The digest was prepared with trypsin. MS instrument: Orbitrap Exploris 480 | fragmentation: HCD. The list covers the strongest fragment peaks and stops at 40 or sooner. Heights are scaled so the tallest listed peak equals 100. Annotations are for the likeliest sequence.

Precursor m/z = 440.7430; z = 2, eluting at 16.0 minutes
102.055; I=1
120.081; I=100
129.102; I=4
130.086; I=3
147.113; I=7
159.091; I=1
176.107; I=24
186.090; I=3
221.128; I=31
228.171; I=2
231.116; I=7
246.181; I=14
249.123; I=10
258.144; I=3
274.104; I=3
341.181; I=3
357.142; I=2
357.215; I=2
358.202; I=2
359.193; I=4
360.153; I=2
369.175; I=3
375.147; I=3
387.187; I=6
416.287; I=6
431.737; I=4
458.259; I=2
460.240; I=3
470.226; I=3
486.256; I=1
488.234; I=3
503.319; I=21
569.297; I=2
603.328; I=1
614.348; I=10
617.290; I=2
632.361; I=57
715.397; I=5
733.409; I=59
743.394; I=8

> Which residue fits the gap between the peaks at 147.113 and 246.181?
Difference 99.068, in line with valine (V) (residue mass 99.068).

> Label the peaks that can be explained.
147.113 = y1, 246.181 = y2, 416.287 = y4, 503.319 = y5, 632.361 = y6, 733.409 = y7, 249.123 = b2, 129.102 = y1-H2O, 130.086 = y1-NH3, 228.171 = y2-H2O, 614.348 = y6-H2O, 715.397 = y7-H2O, 358.202 = y7-H2O++, 231.116 = b2-H2O, 360.153 = b3-H2O, 617.290 = b6-H2O, 221.128 = a2, 431.737 = parent-H2O++, 258.144 = int(SGI), 274.104 = int(ESG), 357.215 = int(SGIV), 387.187 = int(ESGI), 102.055 = imm. E, 120.081 = imm. F

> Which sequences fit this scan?
FTESGIVK
How sure: very high
Not ruled out: nothing close

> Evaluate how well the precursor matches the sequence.
Calc. m/z 440.7424, error +1.4 ppm.

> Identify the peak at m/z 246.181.
m/z 246.181 = y2; the last 2 residues (VK), charge 1+.